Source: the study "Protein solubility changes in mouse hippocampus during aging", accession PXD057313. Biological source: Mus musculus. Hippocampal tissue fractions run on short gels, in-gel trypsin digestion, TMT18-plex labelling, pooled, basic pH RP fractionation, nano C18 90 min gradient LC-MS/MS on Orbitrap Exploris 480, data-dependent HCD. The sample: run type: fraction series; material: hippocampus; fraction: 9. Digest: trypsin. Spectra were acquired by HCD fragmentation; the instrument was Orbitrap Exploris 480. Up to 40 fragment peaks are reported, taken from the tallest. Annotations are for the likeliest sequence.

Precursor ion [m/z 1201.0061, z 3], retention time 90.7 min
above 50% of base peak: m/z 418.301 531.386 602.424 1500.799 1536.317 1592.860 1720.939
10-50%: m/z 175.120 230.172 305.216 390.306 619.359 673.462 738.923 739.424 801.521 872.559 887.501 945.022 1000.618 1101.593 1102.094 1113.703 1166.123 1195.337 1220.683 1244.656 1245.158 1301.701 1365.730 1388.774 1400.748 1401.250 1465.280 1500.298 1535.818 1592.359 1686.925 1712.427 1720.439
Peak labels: 175.120 -> y1, 305.216 -> intact tag, 390.306 -> a1, 418.301 -> b1, 531.386 -> b2, 602.424 -> b3, 619.359 -> y11++, 673.462 -> b4, 738.923 -> y14++, 739.424 -> y14++ isotope, 801.521 -> b5, 872.559 -> b6, 887.501 -> y8, 945.022 -> y18++, 1000.618 -> b7, 1101.593 -> y22++, 1102.094 -> y22++ isotope, 1113.703 -> b8, 1195.337 -> precursor-NH3+++, 1220.683 -> y11-NH3, 1244.656 -> y25++, 1245.158 -> y25++ isotope, 1388.774 -> y13-NH3, 1400.748 -> y28++, 1500.298 -> y30++, 1535.818 -> y31++, 1592.359 -> y32++
Best candidate: (+304.21)-ILAAQAQLSAQGGAQPSVEAPAPPRPTATQLTR (high)
PTMs: a TMTpro tag on the N-terminus
Elemental formula: C150[13C]7H263N45[15N]2O49
Calculated mass: 3599.9708 Da
Precursor mass error: +7.1 ppm
Matched intensity: 61%
Protein match: Mitochondrial glutamate carrier 1 (Slc25a22, Q9D6M3)
Species: Mus musculus
Measured neutral mass: 3599.996 Da